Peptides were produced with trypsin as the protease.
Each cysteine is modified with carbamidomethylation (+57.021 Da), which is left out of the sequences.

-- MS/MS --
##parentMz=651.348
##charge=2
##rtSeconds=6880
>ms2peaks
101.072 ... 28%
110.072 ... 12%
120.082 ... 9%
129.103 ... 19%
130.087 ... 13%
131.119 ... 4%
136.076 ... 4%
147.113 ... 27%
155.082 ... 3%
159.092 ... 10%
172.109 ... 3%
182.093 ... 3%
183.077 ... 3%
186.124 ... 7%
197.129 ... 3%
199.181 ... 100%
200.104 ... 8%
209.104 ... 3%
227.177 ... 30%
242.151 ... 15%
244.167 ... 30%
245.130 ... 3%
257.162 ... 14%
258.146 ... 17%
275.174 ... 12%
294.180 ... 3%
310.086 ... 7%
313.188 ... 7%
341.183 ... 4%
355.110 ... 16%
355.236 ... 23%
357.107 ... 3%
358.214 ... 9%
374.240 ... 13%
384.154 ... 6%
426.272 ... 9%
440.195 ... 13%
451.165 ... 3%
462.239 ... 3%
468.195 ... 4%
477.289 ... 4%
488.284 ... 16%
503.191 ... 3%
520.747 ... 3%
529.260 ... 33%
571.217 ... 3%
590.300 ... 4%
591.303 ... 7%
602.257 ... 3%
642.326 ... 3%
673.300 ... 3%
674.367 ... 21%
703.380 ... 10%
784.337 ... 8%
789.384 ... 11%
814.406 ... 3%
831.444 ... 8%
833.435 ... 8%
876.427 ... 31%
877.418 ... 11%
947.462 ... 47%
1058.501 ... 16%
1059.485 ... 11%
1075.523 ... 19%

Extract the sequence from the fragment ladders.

The precursor ion (m/z 651.348, charge 2+) has a neutral mass of 1300.681 Da.

y-ion series, C-terminus onward, starting at 19.018 (water plus a proton):
y1 147.113: +128.095 = K
y2 275.174: +128.061 = Q
y3 374.240: +99.066 = V
y4 488.284: +114.044 = N
y5 674.367: +186.083 = W
y6 789.384: +115.017 = D
y7 876.427: +87.043 = S
y8 947.462: +71.035 = A
y9 1075.523: +128.061 = Q
Last y ion to MH+: 226.17 = perhaps L/I + L/I

b series read N-terminus first; origin at a proton (1.007):
b2 227.177: +226.170 = perhaps L/I + L/I
b3 355.236: +128.059 = Q
b4 426.272: +71.036 = A
b(n) 814.406: +388.134 = unidentified residues

From these steps alone: [gap 226.170]QASDWNVQK.

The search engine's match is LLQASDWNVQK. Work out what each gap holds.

226.170 Da is LL, whose residues add up to 226.168.
Total: 1300.678 Da calculated, 1300.681 Da from the precursor.

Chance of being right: 99%
Assignments: a2 = 199.18, y8 = 947.46, y9-18^2 = 529.26, y7 = 876.43, b2 = 227.18, imm Q = 101.07, y1 = 147.11, b3 = 355.24, y5 = 674.37, y1-18 = 129.10, y9 = 1075.52, y2-17 = 258.15, y9-17 = 1058.50, y4 = 488.28, LQ internal = 242.15, y2-18 = 257.16, y1-17 = 130.09, y3 = 374.24, y2 = 275.17, y6 = 789.38, imm W = 159.09, b4 = 426.27, QA internal = 200.10, LQA internal = 313.19, QA-28 internal = 172.11, b7 = 814.41, SDWN internal = 503.19